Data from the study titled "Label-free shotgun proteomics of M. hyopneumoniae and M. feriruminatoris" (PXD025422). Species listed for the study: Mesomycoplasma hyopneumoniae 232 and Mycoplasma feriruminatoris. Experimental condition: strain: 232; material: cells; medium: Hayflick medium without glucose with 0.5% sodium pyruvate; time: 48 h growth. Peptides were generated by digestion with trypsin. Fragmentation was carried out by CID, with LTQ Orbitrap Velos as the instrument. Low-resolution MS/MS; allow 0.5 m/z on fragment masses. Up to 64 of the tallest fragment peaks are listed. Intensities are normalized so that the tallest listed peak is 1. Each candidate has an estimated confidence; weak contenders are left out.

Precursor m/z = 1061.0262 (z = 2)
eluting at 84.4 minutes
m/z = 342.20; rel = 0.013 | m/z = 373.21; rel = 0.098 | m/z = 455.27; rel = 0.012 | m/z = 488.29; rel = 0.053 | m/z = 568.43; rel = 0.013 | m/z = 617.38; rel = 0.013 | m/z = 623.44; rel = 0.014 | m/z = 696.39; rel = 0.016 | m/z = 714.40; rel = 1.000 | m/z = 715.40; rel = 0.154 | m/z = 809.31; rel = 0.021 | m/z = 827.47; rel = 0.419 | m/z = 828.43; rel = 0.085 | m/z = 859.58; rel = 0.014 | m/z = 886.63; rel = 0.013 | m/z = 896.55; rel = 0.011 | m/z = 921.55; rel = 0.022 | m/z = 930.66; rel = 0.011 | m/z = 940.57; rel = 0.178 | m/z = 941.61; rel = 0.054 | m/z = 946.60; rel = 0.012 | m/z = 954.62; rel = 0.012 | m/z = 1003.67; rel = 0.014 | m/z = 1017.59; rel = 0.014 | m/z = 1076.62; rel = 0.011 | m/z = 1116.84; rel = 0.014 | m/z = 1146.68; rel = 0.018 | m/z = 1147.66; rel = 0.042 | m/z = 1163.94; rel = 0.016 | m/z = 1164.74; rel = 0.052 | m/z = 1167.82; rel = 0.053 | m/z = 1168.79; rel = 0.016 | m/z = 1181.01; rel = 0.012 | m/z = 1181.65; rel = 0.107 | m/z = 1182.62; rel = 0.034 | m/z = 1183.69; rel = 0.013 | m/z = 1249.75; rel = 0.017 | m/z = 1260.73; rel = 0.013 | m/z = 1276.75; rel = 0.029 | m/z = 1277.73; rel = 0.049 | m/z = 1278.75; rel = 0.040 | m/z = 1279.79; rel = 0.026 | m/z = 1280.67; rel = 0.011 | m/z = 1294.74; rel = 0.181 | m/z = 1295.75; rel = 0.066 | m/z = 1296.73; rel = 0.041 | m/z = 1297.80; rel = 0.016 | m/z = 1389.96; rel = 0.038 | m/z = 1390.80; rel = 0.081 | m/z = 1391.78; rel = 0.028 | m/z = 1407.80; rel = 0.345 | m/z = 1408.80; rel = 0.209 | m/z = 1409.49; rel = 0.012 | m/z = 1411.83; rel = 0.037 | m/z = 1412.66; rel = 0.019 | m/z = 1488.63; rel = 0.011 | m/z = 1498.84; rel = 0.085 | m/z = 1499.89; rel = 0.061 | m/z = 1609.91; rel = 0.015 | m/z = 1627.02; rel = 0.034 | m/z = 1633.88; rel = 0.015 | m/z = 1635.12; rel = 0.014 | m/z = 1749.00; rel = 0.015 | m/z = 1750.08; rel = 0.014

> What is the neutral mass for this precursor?
Neutral mass: 2120.038 Da; formula: (m/z − 1.00728) × 2.

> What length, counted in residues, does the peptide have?
Number of residues: 18.

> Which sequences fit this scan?
LFAYQSDENIILPEDPEK
Conf.: 0.99

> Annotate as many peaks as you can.
y(6) = 714.40; y(7) = 827.47; b(12) = 1407.80; b(12) M+1 = 1408.80; b(11) = 1294.74; y(8) = 940.57; y(6) M+1 = 715.40; b(10) = 1181.65; y(3) = 373.21; y(7) M+1 = 828.43; y(13) = 1498.84; b(12)-NH3 = 1390.80; b(11) M+1 = 1295.75; y(13) M+1 = 1499.89; y(8) M+1 = 941.61; y(4) = 488.29; y(10) = 1167.82; b(10)-NH3 = 1164.74; b(11)-NH3 = 1277.73; b(12)-H2O = 1389.96; y(12) = 1411.83; y(14) = 1627.02; b(10) M+1 = 1182.62; b(11)-H2O = 1276.75; b(12)-NH3 M+1 = 1391.78; y(12) M+1 = 1412.66; y(10) M+1 = 1168.79; b(14) = 1633.88; y(5) = 617.38

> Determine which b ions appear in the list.
b10, b11, b12 and b14.

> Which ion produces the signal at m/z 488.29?
m/z 488.29, ion y(4), the last 4 residues (DPEK), charge 1+.